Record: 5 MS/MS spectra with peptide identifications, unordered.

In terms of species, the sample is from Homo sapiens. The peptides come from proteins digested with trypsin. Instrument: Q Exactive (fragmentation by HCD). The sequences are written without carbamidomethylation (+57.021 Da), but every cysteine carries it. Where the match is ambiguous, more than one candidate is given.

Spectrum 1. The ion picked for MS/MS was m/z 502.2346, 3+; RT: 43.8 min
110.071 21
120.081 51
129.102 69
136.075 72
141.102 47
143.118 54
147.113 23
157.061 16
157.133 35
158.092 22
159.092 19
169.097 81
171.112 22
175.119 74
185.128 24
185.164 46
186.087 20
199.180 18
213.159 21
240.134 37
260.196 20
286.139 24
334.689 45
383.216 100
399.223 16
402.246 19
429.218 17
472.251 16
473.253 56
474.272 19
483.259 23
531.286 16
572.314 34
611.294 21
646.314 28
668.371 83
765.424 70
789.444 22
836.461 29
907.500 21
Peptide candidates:
- GLPWSCSADEVQR: high
Protein match: Heterogeneous nuclear ribonucleoprotein H (HNRNPH1, P31943)
Precursor neutral mass: 1503.682 Da
Fragment annotation: 175.119 is y1, 402.246 is y3, 531.286 is y4, 646.314 is y5, 171.112 is b2, 158.092 is y1-NH3, 143.118 is a2, 159.092 is imm(W)

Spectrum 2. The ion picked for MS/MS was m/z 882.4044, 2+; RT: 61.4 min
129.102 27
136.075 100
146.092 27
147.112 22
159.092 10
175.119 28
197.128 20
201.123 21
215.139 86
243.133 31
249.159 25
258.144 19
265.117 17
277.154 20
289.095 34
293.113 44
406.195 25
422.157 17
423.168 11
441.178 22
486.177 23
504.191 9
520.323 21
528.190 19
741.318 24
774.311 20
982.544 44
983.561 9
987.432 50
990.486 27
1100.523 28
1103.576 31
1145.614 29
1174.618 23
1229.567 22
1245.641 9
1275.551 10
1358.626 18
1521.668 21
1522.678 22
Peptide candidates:
- EIYEELGRPGEEDLD: high
Protein match: Zinc finger MYM-type protein 3 (ZMYM3, Q14202)
Precursor neutral mass: 1762.794 Da
Fragment annotation: 774.311 is y7, 987.432 is y9, 1100.523 is y10, 1229.567 is y11, 1521.668 is y13, 243.133 is b2, 406.195 is b3, 990.486 is b8, 215.139 is a2, 249.159 is internal IY-CO, 265.117 is internal YE-CO, 277.154 is internal IY, 293.113 is internal YE, 422.157 is internal YEE, 528.190 is internal PGEED, 136.075 is imm(Y), 1522.678 is y13 iso1

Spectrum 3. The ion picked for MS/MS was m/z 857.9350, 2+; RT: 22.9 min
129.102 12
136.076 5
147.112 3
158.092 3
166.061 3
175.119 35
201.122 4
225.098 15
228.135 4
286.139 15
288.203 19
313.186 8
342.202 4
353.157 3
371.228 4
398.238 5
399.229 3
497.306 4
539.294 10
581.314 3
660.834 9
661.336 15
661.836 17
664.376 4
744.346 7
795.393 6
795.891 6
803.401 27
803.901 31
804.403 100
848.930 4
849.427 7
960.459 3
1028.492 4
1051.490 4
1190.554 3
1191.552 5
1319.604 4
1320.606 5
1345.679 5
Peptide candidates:
- SHQGLDRQELSFAAR: high
Protein match: Fatty acid synthase (FASN, P49327)
Precursor neutral mass: 1713.855 Da
Fragment annotation: 175.119 is y1, 664.376 is y6, 539.294 is y9++, 225.098 is b2, 353.157 is b3, 1051.490 is b9, 158.092 is y1-NH3, 1345.679 is y12-NH3, 848.930 is p-H2O++, 849.427 is p-NH3++, 286.139 is internal GLD

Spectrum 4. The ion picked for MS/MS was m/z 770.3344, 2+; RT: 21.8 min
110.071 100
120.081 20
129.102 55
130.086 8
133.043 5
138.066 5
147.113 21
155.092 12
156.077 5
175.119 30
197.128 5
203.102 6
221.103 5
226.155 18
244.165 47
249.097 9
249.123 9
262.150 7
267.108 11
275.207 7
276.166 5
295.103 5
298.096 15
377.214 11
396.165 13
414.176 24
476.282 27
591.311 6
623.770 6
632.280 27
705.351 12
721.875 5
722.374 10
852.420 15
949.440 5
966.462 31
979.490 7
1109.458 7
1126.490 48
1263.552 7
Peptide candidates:
- FEHCNFNDVTTR: very high
Protein match: CD59 glycoprotein (CD59, P13987)
Precursor neutral mass: 1538.654 Da
Fragment annotation: 175.119 is y1, 276.166 is y2, 377.214 is y3, 476.282 is y4, 591.311 is y5, 705.351 is y6, 852.420 is y7, 966.462 is y8, 1126.490 is y9, 1263.552 is y10, 632.280 is y10++, 414.176 is b3, 949.440 is y8-NH3, 1109.458 is y9-NH3, 623.770 is y10-NH3++, 396.165 is b3-H2O, 249.123 is a2, 203.102 is internal TT, 249.097 is internal EH-H2O, 267.108 is internal EH, 298.096 is internal HC, 110.071 is imm(H), 120.081 is imm(F), 133.043 is imm(C(cam))

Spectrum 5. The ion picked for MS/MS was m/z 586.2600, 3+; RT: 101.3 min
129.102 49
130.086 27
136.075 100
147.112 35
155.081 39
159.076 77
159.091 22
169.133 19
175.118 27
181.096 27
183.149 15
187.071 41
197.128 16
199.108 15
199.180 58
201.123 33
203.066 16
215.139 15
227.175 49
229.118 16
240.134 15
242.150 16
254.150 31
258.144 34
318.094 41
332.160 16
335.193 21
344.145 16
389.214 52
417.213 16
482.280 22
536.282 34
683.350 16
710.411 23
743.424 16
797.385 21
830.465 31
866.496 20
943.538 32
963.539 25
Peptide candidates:
- DASDDLDDLNFFNQK: high
Protein match: Eukaryotic translation initiation factor 2 subunit 2 (EIF2S2, P20042)
Precursor neutral mass: 1755.758 Da
Fragment annotation: 147.112 is y1, 389.214 is y3, 536.282 is y4, 683.350 is y5, 797.385 is y6, 187.071 is b2, 129.102 is y1-H2O, 130.086 is y1-NH3, 258.144 is y2-NH3, 159.076 is a2, 318.094 is internal SDD, 344.145 is internal DDL